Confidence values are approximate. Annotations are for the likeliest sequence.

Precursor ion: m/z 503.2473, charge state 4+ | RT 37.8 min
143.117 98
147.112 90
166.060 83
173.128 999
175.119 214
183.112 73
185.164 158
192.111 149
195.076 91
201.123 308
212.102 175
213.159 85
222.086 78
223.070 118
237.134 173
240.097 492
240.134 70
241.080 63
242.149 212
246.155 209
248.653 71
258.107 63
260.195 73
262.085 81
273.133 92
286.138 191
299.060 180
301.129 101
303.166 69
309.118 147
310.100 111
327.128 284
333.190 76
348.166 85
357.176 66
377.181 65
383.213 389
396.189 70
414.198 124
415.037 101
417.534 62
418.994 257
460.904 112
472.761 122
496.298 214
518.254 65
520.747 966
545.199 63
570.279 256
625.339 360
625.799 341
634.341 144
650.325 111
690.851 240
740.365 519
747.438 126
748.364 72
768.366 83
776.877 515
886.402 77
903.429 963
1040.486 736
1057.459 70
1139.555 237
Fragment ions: 175.119: y1 +R, 246.155: y2 +A, 383.213: y3 +H, 192.111: y3^2+, 496.298: y4 +L, 248.653: y4^2+, 625.339: y5 +E, 740.365: y6 +D, 903.429: y7 +Y, 1040.486: y8 +H, 520.747: y8^2+, 1139.555: y9 +V, 570.279: y9^2+, 690.851: y11^2+ +LQ, 460.904: y11^3+, 748.364: y12^2+ +D, 776.877: y13^2+ +G, 518.254: y13^3+, 258.107: b2 +EQ, 886.402: y7-NH3, 625.799: y10-NH3^2+, 768.366: y13-NH3^2+, 240.097: b2-H2O, 241.080: b2-NH3, 327.128: b3-H2O, 173.128: internal-SL-CO, 183.112: internal-SL-H2O, 201.123: internal-SL, 237.134: internal-VH, 242.149: internal-LQ, 273.133: internal-HY-CO, 286.138: internal-LGD, 301.129: internal-HY, 357.176: internal-DLQ, 414.198: internal-GDLQ, 545.199: internal-HYDE
Ranked matches:
- EQSLGDLQVHYDELHAR (99%)
Theoretical neutral mass: 2008.9603 Da
Precursor error: -0.1 ppm
Intensity explained: 77%
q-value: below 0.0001
Source protein: Golgin A3 (GOLGA3, A0A8C0PBI3)
Species: Canis lupus

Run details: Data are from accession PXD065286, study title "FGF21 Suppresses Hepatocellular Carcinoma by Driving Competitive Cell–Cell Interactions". Organism: Canis lupus familiaris. Conditions of this sample: strain: MDCK; material: cells; genotype: FLAG-tagged ASK1 stable expression with tetracycline-inducible Scrib shRNA; extract: biotin switch, anti-FLAG immunoprecipitation of ASK1, trypsin digest. Digestion enzyme: trypsin. Spectra were acquired on Q Exactive.